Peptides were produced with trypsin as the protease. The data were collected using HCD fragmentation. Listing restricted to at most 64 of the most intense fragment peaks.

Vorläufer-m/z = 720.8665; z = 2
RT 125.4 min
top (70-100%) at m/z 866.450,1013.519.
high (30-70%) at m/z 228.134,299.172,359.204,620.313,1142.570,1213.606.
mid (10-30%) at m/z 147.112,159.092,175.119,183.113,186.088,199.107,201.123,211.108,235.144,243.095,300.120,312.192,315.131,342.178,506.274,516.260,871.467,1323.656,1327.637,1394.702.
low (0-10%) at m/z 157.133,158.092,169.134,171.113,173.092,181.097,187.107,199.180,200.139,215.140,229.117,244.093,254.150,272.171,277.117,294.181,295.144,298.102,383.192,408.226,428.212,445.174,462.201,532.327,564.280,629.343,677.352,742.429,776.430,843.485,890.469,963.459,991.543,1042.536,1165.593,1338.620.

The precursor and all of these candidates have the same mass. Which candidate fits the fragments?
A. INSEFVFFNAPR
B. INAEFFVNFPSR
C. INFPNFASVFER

B, INAEFFVNFPSR. Compare the matched b and y ions: 5 for A, 12 for B and 4 for C.

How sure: confident, 99%
Ion assignments: 175.119 (y1), 359.204 (y3), 506.274 (y4), 620.313 (y5), 866.450 (y7), 1013.519 (y8), 1142.570 (y9), 1213.606 (y10), 1327.637 (y11), 228.134 (b2), 299.172 (b3), 428.212 (b4), 158.092 (y1-NH3), 342.178 (y3-NH3), 211.108 (b2-NH3), 200.139 (a2), 186.088 (int NA), 277.117 (int EF), 295.144 (int FF), 315.131 (int NAE), 462.201 (int NAEF)